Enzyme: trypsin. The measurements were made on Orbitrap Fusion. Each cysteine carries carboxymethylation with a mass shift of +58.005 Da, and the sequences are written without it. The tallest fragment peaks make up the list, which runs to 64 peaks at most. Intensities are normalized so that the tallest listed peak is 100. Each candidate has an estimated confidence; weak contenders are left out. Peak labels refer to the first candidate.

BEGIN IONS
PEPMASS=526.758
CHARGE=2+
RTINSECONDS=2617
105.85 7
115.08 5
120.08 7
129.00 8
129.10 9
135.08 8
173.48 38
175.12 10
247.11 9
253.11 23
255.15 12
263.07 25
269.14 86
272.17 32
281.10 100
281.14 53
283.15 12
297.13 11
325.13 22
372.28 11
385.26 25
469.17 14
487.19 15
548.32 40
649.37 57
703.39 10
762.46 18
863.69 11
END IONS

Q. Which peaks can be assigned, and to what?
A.
175.12 y1 +R
272.17 y2 +P
385.26 y3 +I
548.32 y4 +Y
649.37 y5 +T
762.46 y6 +I
255.15 y2-17
487.19 b4-18
263.07 a2

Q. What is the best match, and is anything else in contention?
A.
1. ECITYIPR, confident

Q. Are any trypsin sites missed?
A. The peptide contains none.

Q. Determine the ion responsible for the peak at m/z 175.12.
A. For m/z 175.12, the assignment is y1: the last residue (R), charge 1+.

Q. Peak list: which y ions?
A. y1, y2, y3, y4, y5 and y6.